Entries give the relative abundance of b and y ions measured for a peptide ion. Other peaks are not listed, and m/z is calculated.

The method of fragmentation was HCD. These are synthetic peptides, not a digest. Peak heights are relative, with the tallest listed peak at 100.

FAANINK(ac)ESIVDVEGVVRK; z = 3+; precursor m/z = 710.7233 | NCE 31
147.11 (28.0) y1
219.11 (100.0) b2
290.15 (23.0) b3
303.21 (7.0) y2
393.75 (5.0) y7^2+
402.28 (8.0) y3
404.19 (29.0) b4
451.26 (7.0) y8^2+
500.79 (16.0) y9^2+
517.28 (13.0) b5
558.37 (67.0) y5
600.85 (15.0) y11^2+
631.32 (5.0) b6
665.37 (8.0) y12^2+
687.41 (62.0) y6
750.43 (32.0) y13^2+
786.48 (57.0) y7
807.45 (76.0) y14^2+
863.99 (33.0) y15^2+
901.51 (94.0) y8
921.01 (33.0) y16^2+
956.53 (43.0) y17^2+
992.05 (10.0) y18^2+
992.53 (17.0) b18^2+
1000.58 (75.0) y9
1017.50 (6.0) b9
1113.66 (23.0) y10
1200.69 (47.0) y11
1329.74 (30.0) y12

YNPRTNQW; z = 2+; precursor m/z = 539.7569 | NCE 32
205.10 (22.0) y1
278.11 (20.0) b2
531.27 (6.0) b4
704.35 (3.0) y5
746.36 (10.0) b6
801.40 (100.0) y6
874.42 (13.0) b7
915.44 (11.0) y7

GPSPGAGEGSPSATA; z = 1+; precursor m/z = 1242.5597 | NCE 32
155.08 (9.0) b2
339.17 (19.0) b4
797.34 (13.0) b10
894.40 (10.0) b11
904.40 (100.0) y11
981.43 (7.0) b12
1052.46 (10.0) b13
1088.49 (24.0) y13
1153.51 (7.0) b14

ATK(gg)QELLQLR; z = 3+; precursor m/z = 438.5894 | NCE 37
173.09 (10.0) b2
175.12 (38.0) y1
288.20 (21.0) y2
415.23 (7.0) b3
416.26 (70.0) y3
529.35 (100.0) y4
543.29 (3.0) b4
642.43 (26.0) y5
672.33 (8.0) b5
771.47 (16.0) y6
785.42 (1.0) b6
899.53 (10.0) y7

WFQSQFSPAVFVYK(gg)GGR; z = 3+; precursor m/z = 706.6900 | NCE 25
175.12 (3.0) y1
232.14 (4.0) y2
266.15 (2.0) y4^2+
289.16 (32.0) y3
334.15 (24.0) b2
347.69 (14.0) y5^2+
397.22 (14.0) y6^2+
462.21 (16.0) b3
470.75 (25.0) y7^2+
520.29 (8.0) y8^2+
531.30 (28.0) y4
549.25 (5.0) b4
604.33 (39.0) y10^2+
647.85 (13.0) y11^2+
677.30 (9.0) b5
694.36 (100.0) y5
721.38 (15.0) y12^2+
785.41 (5.0) y13^2+
793.43 (54.0) y6
824.37 (10.0) b6
828.93 (27.0) y14^2+
892.96 (27.0) y15^2+
911.40 (14.0) b7
940.50 (77.0) y7
966.49 (10.0) y16^2+
1039.57 (16.0) y8
1079.49 (22.0) b9
1110.61 (8.0) y9
1178.56 (19.0) b10
1207.66 (25.0) y10
1294.69 (7.0) y11
1325.63 (8.0) b11
1424.70 (1.0) b12
1441.76 (4.0) y12

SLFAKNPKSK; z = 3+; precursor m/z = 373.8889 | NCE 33
147.11 (22.0) y1
201.12 (28.0) b2
230.15 (7.0) y4^2+
234.14 (53.0) y2
287.17 (2.0) y5^2+
348.19 (4.0) b3
351.22 (26.0) y6^2+
362.24 (19.0) y3
386.74 (34.0) y7^2+
459.29 (100.0) y4
460.27 (43.0) y8^2+
573.34 (72.0) y5
701.43 (39.0) y6
772.47 (34.0) y7

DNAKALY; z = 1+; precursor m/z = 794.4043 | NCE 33
230.08 (68.0) b2
301.11 (42.0) b3
429.21 (22.0) b4
494.30 (13.0) y4
500.25 (100.0) b5
565.33 (5.0) y5
613.33 (27.0) b6

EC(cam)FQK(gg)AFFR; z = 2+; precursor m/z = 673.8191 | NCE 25
175.12 (36.0) y1
290.08 (46.0) b2
322.19 (43.0) y2
437.15 (9.0) b3
455.75 (5.0) y6^2+
469.26 (62.0) y3
529.28 (42.0) y7^2+
540.29 (100.0) y4
565.21 (6.0) b4
609.30 (29.0) y8^2+
782.43 (85.0) y5
807.35 (7.0) b5
878.38 (9.0) b6
910.49 (62.0) y6
1025.45 (7.0) b7
1057.56 (80.0) y7
1172.52 (7.0) b8

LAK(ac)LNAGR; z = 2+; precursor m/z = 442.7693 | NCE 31
175.12 (5.0) y1
185.13 (15.0) b2
232.14 (6.0) y2
303.18 (10.0) y3
350.71 (16.0) y6^2+
355.23 (33.0) b3
386.23 (7.0) y7^2+
417.22 (57.0) y4
530.30 (100.0) y5
700.41 (74.0) y6
771.45 (54.0) y7

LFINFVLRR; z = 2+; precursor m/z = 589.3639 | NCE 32
175.12 (88.0) y1
261.16 (100.0) b2
331.22 (4.0) y2
345.72 (6.0) y5^2+
374.24 (5.0) b3
402.75 (9.0) y6^2+
444.30 (9.0) y3
459.29 (51.0) y7^2+
488.29 (6.0) b4
532.82 (35.0) y8^2+
543.37 (9.0) y4
635.36 (5.0) b5
690.44 (14.0) y5
804.48 (28.0) y6
917.57 (14.0) y7
1003.61 (31.0) b8

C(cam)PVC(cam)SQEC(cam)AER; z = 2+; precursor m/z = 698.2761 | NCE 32
175.12 (20.0) y1
258.09 (11.0) b2
357.16 (79.0) b3
517.19 (17.0) b4
520.20 (14.0) y8^2+
535.23 (15.0) y4
618.26 (19.0) y10^2+
664.27 (24.0) y5
792.33 (18.0) y6
879.36 (54.0) y7
1039.39 (100.0) y8
1138.46 (28.0) y9

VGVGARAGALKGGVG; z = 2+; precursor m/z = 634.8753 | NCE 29
157.10 (16.0) b2
175.11 (9.0) y2
232.13 (1.0) y3
256.17 (7.0) b3
289.15 (10.0) y4
313.19 (4.0) b4
370.21 (4.0) b9^2+
384.22 (3.0) b5
417.25 (36.0) y5
426.76 (2.0) b10^2+
478.79 (2.0) y11^2+
490.80 (20.0) b11^2+
507.30 (13.0) y12^2+
519.31 (58.0) b12^2+
530.33 (7.0) y6
540.33 (11.0) b6
547.83 (93.0) b13^2+
556.83 (15.0) y13^2+
585.34 (30.0) y14^2+
597.36 (100.0) b14^2+
601.37 (3.0) y7
611.36 (6.0) b7
658.39 (5.0) y8
668.38 (9.0) b8
729.43 (4.0) y9
739.42 (26.0) b9
852.51 (91.0) b10
885.53 (2.0) y10
956.56 (2.0) y11
980.60 (35.0) b11
1013.59 (10.0) y12
1037.62 (5.0) b12
1094.64 (7.0) b13
1112.65 (2.0) y13
1169.67 (3.0) y14